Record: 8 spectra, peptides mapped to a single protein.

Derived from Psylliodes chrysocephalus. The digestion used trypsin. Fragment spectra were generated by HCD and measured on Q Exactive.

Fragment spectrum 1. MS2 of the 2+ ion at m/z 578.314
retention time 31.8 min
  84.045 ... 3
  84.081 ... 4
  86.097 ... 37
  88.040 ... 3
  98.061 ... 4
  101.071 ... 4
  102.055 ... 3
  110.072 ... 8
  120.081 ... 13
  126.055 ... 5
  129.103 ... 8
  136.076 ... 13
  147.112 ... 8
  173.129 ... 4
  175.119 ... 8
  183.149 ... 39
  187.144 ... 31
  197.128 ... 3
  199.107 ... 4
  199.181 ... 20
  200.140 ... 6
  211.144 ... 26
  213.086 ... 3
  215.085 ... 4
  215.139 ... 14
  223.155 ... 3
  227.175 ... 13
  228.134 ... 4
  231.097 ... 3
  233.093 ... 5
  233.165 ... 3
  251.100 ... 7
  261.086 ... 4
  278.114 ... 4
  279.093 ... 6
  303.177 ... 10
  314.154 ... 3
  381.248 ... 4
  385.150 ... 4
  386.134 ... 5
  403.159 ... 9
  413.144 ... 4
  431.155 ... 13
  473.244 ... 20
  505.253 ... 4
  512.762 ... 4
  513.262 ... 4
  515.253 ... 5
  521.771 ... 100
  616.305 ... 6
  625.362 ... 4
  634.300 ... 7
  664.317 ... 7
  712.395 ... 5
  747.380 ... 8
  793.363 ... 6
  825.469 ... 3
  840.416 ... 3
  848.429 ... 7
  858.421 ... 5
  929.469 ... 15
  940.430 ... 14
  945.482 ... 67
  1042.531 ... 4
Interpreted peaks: 521.771: y9(2+), 945.482: y8, 183.149: a2, 86.097: immonium L/I, 187.144: int. TI-CO, 211.144: b2, 473.244: y8(2+), 215.139: int. TI, 747.380: y6, 175.119: y1, 634.300: y5, 848.429: y7, 513.262: y9-NH3(2+), 505.253: y4, 512.762: y9-H2O(2+), 199.107: int. PT, 1042.531: y9, 197.128: int. TI-H2O, 102.055: immonium E, 84.045: immonium E-H2O
Possible identities:
1) LPPTIEVAC(cam)R: 0.99

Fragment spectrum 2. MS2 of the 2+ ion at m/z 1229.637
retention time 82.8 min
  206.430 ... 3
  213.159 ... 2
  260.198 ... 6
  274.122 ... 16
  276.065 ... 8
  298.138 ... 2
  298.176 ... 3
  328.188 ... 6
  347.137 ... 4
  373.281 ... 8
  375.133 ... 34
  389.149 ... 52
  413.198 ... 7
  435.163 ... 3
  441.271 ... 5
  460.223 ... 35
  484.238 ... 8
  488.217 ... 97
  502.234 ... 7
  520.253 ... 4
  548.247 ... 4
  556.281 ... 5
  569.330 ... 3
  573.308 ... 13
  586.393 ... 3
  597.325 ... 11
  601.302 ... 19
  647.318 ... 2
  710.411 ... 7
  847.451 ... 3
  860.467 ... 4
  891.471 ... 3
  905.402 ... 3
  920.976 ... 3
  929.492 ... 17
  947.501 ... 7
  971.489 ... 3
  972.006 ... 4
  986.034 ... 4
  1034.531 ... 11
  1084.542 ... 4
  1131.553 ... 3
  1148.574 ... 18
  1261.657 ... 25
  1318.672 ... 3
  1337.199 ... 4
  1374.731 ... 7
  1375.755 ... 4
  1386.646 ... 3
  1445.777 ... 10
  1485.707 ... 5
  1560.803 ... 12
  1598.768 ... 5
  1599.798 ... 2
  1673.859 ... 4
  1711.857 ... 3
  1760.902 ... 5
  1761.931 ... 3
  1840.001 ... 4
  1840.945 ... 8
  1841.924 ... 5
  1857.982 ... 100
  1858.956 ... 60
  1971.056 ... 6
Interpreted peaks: 1857.982: y17, 488.217: b4, 389.149: b3, 460.223: a4, 375.133: int. C(cam)DV, 1261.657: y11, 601.302: b5, 1148.574: y10, 929.492: y17(2+), 274.122: b2, 573.308: a5, 1560.803: y14, 1034.531: y9, 597.325: int. PSLDAI, 1445.777: y13, 484.238: int. PSLDA, 1840.945: y17-NH3, 373.281: y3, 276.065: int. C(cam)D, 1374.731: y12, 947.501: y8, 260.198: y2, 328.188: int. DVI, 1971.056: y18, 986.034: y18(2+), 860.467: y7, 1084.542: b10, 298.176: int. IPS, 1131.553: y10-NH3, 586.393: y5, 920.976: y17-NH3(2+), 213.159: int. VI
Possible identities:
1) IC(cam)DVIPSLDAILNSSC(cam)NNVILK: 0.99

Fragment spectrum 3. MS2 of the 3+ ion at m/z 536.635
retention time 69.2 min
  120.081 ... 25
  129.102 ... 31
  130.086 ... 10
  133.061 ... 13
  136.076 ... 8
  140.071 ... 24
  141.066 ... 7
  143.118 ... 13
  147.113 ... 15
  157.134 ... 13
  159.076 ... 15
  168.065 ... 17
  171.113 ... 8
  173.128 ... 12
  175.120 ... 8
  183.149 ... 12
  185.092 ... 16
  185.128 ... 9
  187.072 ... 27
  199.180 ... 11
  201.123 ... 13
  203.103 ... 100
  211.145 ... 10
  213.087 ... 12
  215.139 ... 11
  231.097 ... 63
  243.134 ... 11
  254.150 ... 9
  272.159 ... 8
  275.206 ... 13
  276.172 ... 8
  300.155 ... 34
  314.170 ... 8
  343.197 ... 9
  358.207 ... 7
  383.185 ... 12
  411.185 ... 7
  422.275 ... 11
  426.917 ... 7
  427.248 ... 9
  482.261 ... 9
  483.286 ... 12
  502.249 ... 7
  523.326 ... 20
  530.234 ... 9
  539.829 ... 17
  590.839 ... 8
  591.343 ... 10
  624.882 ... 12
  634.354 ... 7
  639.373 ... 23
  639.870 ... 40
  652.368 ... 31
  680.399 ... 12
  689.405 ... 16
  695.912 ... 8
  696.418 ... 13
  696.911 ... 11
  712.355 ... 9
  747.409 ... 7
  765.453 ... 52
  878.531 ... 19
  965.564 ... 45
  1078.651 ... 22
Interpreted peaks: 203.103: a2, 231.097: b2, 765.453: y6, 965.564: y8, 300.155: int. EGI, 129.102: y1-H2O, 652.368: y5, 187.072: int. EG, 120.081: immonium F, 1078.651: y9, 523.326: y4, 878.531: y7, 539.829: y9(2+), 689.405: y12(2+), 159.076: int. EG-CO, 147.113: y1, 275.206: y2, 143.118: int. GI-CO, 201.123: int. LS, 213.087: b2-H2O, 680.399: y12-H2O(2+), 173.128: int. LS-CO, 624.882: y11(2+), 483.286: y8(2+), 243.134: int. LE, 422.275: y3, 215.139: int. LE-CO, 130.086: y1-NH3, 712.355: b7-H2O, 276.172: int. FK, 171.113: int. GI, 634.354: y5-H2O
Possible identities:
1) TEEGILSILETFKK: 0.99

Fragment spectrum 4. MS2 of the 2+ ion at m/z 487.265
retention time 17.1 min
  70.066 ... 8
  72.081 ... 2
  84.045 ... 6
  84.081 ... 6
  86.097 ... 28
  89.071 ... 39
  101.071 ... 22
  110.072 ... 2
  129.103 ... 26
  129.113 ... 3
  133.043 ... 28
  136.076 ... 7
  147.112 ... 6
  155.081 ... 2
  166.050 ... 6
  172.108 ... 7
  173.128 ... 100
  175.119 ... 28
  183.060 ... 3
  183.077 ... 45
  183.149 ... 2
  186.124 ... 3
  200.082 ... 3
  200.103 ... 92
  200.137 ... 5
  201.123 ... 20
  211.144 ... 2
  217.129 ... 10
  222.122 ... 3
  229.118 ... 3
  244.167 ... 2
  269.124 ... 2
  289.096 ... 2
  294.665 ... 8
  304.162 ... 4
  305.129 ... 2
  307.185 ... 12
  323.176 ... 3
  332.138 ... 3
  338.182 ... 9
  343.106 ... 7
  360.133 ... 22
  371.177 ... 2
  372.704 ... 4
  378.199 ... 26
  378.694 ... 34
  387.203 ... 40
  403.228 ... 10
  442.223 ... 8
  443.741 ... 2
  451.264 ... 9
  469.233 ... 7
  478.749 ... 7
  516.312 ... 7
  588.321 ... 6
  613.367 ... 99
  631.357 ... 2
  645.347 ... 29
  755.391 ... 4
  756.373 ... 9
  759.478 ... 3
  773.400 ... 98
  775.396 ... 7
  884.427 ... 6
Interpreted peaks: 173.128: a2, 773.400: y6, 387.203: y6(2+), 378.694: y6-NH3(2+), 645.347: y5, 175.119: y1, 86.097: immonium L/I, 101.071: immonium Q, 201.123: b2, 338.182: y2, 451.264: y3, 756.373: y6-NH3, 294.665: y4(2+), 136.076: immonium Y, 478.749: p-NH3(2+), 588.321: y4, 84.045: immonium Q-NH3, 323.176: y5(2+), 129.113: immonium R, 443.741: y7(2+), 110.072: immonium H
Possible identities:
1) SIQGHLYR: 0.99
Probable second peptide in the scan: AQC(cam)PIVER (2+), giving 200.103: b2, 304.162: y2, 360.133: b3, 403.228: y3, 516.312: y4, 613.367: y5

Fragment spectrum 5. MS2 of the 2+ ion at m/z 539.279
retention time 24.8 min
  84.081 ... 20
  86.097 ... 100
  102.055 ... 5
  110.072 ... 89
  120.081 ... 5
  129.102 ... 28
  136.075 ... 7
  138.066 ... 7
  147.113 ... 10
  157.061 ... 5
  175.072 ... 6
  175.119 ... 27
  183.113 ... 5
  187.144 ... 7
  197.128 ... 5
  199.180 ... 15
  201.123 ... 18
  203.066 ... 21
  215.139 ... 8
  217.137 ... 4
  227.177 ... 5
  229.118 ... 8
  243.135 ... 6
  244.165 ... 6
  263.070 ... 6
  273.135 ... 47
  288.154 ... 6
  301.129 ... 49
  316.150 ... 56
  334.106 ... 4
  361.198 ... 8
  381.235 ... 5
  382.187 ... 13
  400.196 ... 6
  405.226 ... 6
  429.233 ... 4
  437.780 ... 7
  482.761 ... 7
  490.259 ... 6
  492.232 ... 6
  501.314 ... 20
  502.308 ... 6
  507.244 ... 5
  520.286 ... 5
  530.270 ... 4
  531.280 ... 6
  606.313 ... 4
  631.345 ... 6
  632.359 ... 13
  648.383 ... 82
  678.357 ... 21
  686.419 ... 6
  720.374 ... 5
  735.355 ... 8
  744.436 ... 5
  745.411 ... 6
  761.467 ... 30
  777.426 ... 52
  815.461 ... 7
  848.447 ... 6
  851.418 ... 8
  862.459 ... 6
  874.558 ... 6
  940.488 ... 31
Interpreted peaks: 86.097: immonium L/I, 110.072: immonium H, 777.426: y6, 301.129: b2, 273.135: a2, 940.488: y7, 175.119: y1, 678.357: y5, 382.187: b3-H2O, 136.075: immonium Y, 400.196: b3, 120.081: immonium F, 530.270: p-H2O(2+)
Possible identities:
1) HYVFLQDR: 0.99
Probable second peptide in the scan: SDLIFTRPK (2+), giving 147.113: y1, 203.066: b2, 244.165: y2, 316.150: b3, 429.233: b4, 501.314: y4, 648.383: y5, 761.467: y6

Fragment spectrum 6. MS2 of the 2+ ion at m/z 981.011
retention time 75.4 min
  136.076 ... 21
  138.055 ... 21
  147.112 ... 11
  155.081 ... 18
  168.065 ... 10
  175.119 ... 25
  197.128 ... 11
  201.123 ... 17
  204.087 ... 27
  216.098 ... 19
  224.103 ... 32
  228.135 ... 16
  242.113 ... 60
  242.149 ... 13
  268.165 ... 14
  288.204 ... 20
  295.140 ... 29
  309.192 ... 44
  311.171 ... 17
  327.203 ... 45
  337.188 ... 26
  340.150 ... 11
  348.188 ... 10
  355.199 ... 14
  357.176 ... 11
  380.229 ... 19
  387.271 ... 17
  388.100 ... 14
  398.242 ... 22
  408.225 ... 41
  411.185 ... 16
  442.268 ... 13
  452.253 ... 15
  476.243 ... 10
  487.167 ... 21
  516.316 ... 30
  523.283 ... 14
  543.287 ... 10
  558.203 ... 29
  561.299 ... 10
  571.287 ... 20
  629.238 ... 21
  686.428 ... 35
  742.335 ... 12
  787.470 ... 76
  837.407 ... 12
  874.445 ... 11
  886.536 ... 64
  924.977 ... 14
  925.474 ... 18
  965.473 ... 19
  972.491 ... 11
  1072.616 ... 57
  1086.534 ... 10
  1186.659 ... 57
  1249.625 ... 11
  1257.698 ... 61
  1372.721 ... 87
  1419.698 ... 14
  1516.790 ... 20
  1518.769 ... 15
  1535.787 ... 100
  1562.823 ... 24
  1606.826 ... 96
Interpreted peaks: 1535.787: y13, 1606.826: y14, 1372.721: y12, 787.470: y7, 886.536: y8, 1257.698: y11, 242.113: b3, 1186.659: y10, 1072.616: y9, 327.203: a4, 408.225: b5-H2O, 686.428: y6, 224.103: b3-H2O, 516.316: y4, 337.188: b4-H2O, 175.119: y1, 136.076: immonium Y, 571.287: b6-H2O, 288.204: y2, 155.081: b2, 201.123: int. SI, 387.271: y3, 1518.769: y13-NH3, 355.199: b4, 972.491: p-NH3(2+)
Possible identities:
1) GPSIAYDANWVTGIEVLR: 0.99

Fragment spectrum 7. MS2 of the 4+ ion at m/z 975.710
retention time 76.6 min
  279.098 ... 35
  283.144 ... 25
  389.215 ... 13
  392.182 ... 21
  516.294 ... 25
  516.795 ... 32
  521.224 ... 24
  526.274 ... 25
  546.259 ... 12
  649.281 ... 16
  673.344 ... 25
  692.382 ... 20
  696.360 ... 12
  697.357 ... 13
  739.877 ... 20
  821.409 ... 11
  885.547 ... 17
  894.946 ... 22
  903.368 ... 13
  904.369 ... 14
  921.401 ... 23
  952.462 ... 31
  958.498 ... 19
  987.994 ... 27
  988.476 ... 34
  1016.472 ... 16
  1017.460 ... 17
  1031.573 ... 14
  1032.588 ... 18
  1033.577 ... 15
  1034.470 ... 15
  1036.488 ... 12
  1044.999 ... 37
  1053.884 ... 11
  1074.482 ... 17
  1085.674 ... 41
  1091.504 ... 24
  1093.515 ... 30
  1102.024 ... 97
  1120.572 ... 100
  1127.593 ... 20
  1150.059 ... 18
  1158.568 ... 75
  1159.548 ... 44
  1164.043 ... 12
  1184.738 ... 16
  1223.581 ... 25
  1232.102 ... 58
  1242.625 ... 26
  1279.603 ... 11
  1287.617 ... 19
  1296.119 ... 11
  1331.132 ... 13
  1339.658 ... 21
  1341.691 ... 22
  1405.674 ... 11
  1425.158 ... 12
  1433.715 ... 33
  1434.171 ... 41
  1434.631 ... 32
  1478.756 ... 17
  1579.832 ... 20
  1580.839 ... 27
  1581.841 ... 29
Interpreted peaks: 1102.024: y18(2+), 1158.568: y19(2+), 1232.102: y20(2+), 1044.999: y17(2+), 279.098: b2, 1434.631: b25-H2O(2+), 952.462: y15(2+), 1093.515: y18-NH3(2+), 987.994: y16(2+), 1242.625: y10, 1223.581: y20-NH3(2+), 526.274: y4, 673.344: y5, 521.224: b4, 1091.504: b10, 921.401: b8, 894.946: y14(2+), 1341.691: y11, 392.182: b3, 1339.658: y22(2+), 1127.593: y9, 739.877: y12(2+), 1287.617: y21-NH3(2+), 1150.059: y19-NH3(2+), 1478.756: y12, 1017.460: b9-NH3, 1074.482: b10-NH3, 1016.472: b9-H2O, 649.281: b5, 1034.470: b9, 904.369: b8-NH3, 1331.132: y22-NH3(2+), 389.215: y3, 1425.158: y24-NH3(2+), 1036.488: y17-NH3(2+), 821.409: y13(2+), 1296.119: y21(2+)
Possible identities:
1) YDLEQGNTIGMSQFLNNADFYHVDLQNVFHQNK: 0.99

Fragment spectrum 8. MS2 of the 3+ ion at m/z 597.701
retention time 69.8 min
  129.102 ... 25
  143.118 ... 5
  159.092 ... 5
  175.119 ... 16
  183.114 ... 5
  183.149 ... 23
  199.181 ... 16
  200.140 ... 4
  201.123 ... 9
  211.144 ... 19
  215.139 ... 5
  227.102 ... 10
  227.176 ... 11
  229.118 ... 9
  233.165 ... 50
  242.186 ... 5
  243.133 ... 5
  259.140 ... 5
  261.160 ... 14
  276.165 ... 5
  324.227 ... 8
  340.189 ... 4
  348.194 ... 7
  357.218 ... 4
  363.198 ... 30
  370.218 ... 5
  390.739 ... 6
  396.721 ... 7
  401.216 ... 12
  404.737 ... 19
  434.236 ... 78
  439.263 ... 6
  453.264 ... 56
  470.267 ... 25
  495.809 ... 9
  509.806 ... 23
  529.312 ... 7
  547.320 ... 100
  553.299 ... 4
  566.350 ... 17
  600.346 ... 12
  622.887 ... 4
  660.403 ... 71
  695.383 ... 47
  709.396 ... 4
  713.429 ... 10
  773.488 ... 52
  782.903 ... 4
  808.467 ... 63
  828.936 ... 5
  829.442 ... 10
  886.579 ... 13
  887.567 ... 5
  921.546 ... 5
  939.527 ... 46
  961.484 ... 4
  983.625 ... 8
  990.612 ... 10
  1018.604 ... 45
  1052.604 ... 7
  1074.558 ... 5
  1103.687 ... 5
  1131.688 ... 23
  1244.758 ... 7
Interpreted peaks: 547.320: y5, 434.236: y4, 660.403: y6, 808.467: b7, 453.264: b8(2+), 773.488: y7, 695.383: b6, 1018.604: b9, 363.198: y3, 1131.688: b10, 509.806: b9(2+), 183.149: int. PI-CO, 211.144: int. PI, 404.737: b7(2+), 566.350: b10(2+), 199.181: int. IL-CO, 175.119: y1, 886.579: y8, 227.176: int. IL, 990.612: a9, 229.118: int. ID, 201.123: int. ID-CO, 983.625: y9, 324.227: int. LPI, 348.194: b6(2+), 529.312: y5-H2O, 276.165: y2, 370.218: b3, 259.140: y2-NH3, 1103.687: a10, 622.887: b11(2+)
Possible identities:
1) VNRPIDLPILLIASTR: 0.99

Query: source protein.
Uncharacterized protein (PSYICH_LOCUS14928, A0A9P0GMS7).